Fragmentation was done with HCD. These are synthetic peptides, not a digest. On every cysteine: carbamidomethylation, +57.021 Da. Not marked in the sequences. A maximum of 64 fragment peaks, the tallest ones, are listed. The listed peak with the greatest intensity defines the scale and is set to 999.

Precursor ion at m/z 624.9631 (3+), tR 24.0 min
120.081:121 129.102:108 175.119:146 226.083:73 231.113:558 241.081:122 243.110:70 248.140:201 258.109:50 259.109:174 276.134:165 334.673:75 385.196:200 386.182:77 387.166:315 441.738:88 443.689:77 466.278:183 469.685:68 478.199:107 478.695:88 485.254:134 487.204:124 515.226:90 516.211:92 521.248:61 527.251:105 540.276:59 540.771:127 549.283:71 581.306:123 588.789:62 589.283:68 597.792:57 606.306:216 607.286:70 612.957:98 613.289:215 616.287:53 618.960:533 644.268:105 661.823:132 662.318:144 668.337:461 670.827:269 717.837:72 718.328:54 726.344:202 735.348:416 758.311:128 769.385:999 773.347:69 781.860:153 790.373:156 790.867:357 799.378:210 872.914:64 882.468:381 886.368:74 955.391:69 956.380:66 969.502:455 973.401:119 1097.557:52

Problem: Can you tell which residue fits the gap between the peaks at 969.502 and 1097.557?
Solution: With a residue mass of 128.059, glutamine (Q) matches the gap of 128.055.

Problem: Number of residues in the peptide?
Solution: 15 amino acid residues.

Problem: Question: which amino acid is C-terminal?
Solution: It is arginine (R).

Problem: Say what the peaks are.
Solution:
imm. F: 120.081
y1: 175.119
internal NQ: 243.110
a2: 248.140
internal QE: 258.109
b2-NH3: 259.109
b2: 276.134
y5^2: 334.673
y6^2: 385.196
b3-H2O: 386.182
b3-NH3: 387.166
y7^2: 441.738
y3: 466.278
y8^2: 485.254
b4-H2O: 515.226
b4-NH3: 516.211
y9-H2O^2: 540.276
y9-NH3^2: 540.771
y9^2: 549.283
y4: 581.306
y10-NH3^2: 597.792
y10^2: 606.306
parent-H2O^3: 618.960
b5-H2O: 644.268
y11-H2O^2: 661.823
y11-NH3^2: 662.318
y5: 668.337
y11^2: 670.827
y12-H2O^2: 726.344
y12^2: 735.348
b6-H2O: 758.311
y6: 769.385
y13-H2O^2: 790.373
y13-NH3^2: 790.867
y13^2: 799.378
y14^2: 872.914
y7: 882.468
b7-H2O: 886.368
y8: 969.502
b8-H2O: 973.401
y9: 1097.557

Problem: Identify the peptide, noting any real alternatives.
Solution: QFQEENQSLTSDYKR (99%)

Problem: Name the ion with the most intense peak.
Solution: Peak at m/z 769.385, assigned y6: the last 6 residues (TSDYKR), charge 1+.

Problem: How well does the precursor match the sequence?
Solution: Compared with the calculated m/z (624.9623), the error amounts to +1.3 ppm.

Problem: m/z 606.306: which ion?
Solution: Peak at m/z 606.306, assigned y10^2: the last 10 residues (NQSLTSDYKR), charge 2+.

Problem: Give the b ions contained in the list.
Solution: b2.